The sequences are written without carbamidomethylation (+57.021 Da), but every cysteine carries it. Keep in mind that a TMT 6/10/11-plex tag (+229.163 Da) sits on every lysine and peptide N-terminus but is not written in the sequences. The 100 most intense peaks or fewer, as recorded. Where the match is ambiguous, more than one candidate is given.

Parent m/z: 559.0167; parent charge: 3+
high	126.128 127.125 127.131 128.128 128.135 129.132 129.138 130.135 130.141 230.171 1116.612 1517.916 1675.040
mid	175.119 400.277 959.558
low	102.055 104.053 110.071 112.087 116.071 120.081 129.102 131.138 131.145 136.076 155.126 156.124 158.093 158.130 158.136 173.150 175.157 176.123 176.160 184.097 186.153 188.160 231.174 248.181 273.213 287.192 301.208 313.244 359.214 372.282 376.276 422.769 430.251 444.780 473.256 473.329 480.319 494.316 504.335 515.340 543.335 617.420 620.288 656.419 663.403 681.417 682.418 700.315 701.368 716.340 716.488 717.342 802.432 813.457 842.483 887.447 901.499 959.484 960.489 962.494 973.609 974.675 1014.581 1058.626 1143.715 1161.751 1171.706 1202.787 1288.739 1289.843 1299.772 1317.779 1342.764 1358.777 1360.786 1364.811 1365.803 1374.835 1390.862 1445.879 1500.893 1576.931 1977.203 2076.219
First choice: AGDVEKIQK (confidence 90%)
Modified residues: only the fixed ones | Chemical formula: C66[13C]12H134N15[15N]3O21 | Calculated mass: 1674.0285 Da | Precursor mass error: -0.1 ppm | Explained intensity: 67% | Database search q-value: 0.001 | Source protein: Unconventional myosin-Vc (MYO5C, Q9NQX4) | Taxon: Homo sapiens | Measured neutral mass: 1674.028 Da | Stretches of unproven order: G2-D3, V4-E5
Ions assigned:
| m/z | ion |
|---|---|
| 376.276 | y1 |
| 504.335 | y2 |
| 617.420 | y3 |
| 974.675 | y4 |
| 1202.787 | y6 |
| 1374.835 | y8 |
| 301.208 | b1 |
| 473.256 | b3 |
| 701.368 | b5 |
| 1058.626 | b6 |
| 1171.706 | b7 |
| 1299.772 | b8 |
| 273.213 | a1 |
| 1143.715 | a7 |
| 1675.040 | parent |
| 102.055 | imm E |
| 230.171 | tag ion |
| 126.128 | reporter |
| 127.125 | reporter |
| 127.131 | reporter |
| 128.128 | reporter |
| 128.135 | reporter |
| 129.132 | reporter |
| 129.138 | reporter |
| 130.135 | reporter |
| 130.141 | reporter |
| 131.138 | reporter |
| 131.145 | reporter |
| 231.174 | tag ion M+1 |

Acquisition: Material from Homo sapiens was analysed. Sample conditions: strain: iPSC line with NKX2-1 GFP and SFTPC tdTomato reporters; material: iPSC-derived alveolar epithelial type 2 cells; genotype: doxycycline-inducible KRAS G12D in AAVS1; extract: whole proteome; tmt mix: doxycycline vs vehicle. Proteolysis was carried out with trypsin. Instrument = Q Exactive HF-X. Where isotope peaks gave a fragment's charge, it was converted to its singly charged m/z.